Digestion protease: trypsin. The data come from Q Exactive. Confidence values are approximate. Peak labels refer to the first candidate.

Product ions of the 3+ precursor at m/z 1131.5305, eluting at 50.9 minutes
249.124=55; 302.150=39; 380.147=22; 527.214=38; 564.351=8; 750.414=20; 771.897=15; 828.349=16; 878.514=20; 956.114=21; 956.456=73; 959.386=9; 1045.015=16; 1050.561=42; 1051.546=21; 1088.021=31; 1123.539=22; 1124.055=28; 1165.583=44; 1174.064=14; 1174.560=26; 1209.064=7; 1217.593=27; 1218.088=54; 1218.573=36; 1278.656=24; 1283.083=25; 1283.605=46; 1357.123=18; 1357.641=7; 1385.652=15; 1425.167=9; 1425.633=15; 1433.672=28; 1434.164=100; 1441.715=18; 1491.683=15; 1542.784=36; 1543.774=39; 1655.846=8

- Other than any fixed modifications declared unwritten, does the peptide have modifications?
  Yes, record carbamidomethylation on C13.

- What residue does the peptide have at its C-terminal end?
  Arginine, written R.

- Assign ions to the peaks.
  m/z 564.351: y4
m/z 750.414: y6 +GE
m/z 878.514: y7 +K
m/z 1050.561: y9 +GD
m/z 1165.583: y10 +D
m/z 1278.656: y11 +I
m/z 1441.715: y12 +Y
m/z 1542.784: y13 +T
m/z 771.897: y13^2
m/z 1655.846: y14 +I
m/z 1088.021: y19^2
m/z 1123.539: y20^2 +A
m/z 1174.064: y21^2 +T
m/z 1217.593: y22^2 +S
m/z 1283.083: y23^2 +M
m/z 1433.672: y26^2 +PGF
m/z 249.124: b2 +FT
m/z 527.214: b4 +YD
m/z 828.349: b7 +PGF
m/z 959.386: b8 +M
m/z 1209.064: y22-17^2
m/z 1425.167: y26-17^2
m/z 302.150: PGF internal
m/z 380.147: TYD internal
m/z 1174.560: y21^2 13C
m/z 1218.088: y22^2 13C

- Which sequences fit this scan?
  FTYDPGFMSTASC(cam)NSAITYIDGDKGELLYR - 0.99

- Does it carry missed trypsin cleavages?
  The peptide has 1, after K24.

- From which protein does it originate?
  Citrate synthase (gltA, A0A118W0M6, Burkholderia ubonensis), residues 45 to 74 (shared; other genes: 1).

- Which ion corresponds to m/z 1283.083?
  What appears at m/z 1283.083 is y23^2, namely the last 23 residues (MSTASCNSAITYIDGDKGELLYR), charge 2+.